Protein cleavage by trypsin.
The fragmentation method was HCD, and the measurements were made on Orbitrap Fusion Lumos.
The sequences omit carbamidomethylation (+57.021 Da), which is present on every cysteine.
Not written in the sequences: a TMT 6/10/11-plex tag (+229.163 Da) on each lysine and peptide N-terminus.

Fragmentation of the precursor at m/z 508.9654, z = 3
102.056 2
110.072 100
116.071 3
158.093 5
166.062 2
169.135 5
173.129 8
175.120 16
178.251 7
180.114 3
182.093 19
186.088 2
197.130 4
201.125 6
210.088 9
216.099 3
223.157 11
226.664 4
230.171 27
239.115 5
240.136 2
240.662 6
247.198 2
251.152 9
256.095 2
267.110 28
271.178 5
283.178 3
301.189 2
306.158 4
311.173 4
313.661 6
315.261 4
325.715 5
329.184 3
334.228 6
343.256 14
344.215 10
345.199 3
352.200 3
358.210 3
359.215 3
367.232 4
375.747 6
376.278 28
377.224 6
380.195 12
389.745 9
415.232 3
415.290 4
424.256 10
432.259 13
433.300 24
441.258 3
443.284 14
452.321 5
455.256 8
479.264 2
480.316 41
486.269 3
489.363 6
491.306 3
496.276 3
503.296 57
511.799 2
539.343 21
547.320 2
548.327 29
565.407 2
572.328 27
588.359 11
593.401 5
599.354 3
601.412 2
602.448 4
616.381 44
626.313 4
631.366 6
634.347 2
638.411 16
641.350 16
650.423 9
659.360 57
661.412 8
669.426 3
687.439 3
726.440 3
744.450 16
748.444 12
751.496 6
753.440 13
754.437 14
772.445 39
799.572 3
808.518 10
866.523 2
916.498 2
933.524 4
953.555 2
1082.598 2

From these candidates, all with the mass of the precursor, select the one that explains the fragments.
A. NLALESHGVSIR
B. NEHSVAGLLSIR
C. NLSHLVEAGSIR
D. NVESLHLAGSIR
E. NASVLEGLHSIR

D, i.e. NVESLHLAGSIR.

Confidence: 0.99
Fragment annotation: y1 175.120, y4 432.259, y5 503.296, y6 616.381, y7 753.440, y7++ 377.224, y8 866.523, y9 953.555, y10 1082.598, b1 344.215, b2 443.284, b3 572.328, b4 659.360, b5 772.445, b6++ 455.256, b7++ 511.799, b8++ 547.320, y1-NH3 158.093, y2-NH3 271.178, y3-NH3 358.210, y4-NH3 415.232, y5-NH3 486.269, y6-NH3 599.354, b4-H2O 641.350, b5-H2O 754.437, a2 415.290, a4 631.366, a5 744.450, internal-SL-CO 173.129, internal-SL 201.125, internal-AGS 216.099, internal-LH-CO 223.157, internal-LH 251.152, internal-LAGS 329.184, immonium E 102.056, immonium H 110.072, cleaved tag 230.171